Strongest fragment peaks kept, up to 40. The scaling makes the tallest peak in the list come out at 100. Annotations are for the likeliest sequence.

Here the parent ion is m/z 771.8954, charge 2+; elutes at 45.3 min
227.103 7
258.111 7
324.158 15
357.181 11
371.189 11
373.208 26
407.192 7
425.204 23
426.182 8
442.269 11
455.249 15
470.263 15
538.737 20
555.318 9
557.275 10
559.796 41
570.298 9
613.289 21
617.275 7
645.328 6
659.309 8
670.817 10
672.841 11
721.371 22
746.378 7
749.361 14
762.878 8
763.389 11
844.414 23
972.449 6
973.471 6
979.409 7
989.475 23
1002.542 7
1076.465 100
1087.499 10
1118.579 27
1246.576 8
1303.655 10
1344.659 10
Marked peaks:
559.796  y10++
1118.579  y10
425.204  b4
721.371  y13++
613.289  y5
672.841  y12++
763.389  prec-NH3++
1344.659  y12
762.878  prec-H2O++
407.192  b4-H2O
Matches:
* TPPEPPTPLPPEDR (confidence 0.90)
Chemical formula: C69H107N17O23
Error: +2.4 ppm
Share of listed intensity explained: 30%
Protein: Tyrosine-protein phosphatase non-receptor type 5 (PTPN5, P54829)
Location: 168-181
Measured neutral mass: 1541.776 Da
Order not fixed by the main ion series: P3-E4, P5-L9, P10-R14

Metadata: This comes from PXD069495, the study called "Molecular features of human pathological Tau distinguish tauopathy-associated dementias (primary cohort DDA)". This one is from Homo sapiens. Experimental condition: material: cerebral cortex; clinical group: chronic traumatic encephalopathy; extract: sarkosyl-insoluble fraction. Protein cleavage by trypsin. Analysis was carried out on timsTOF Pro.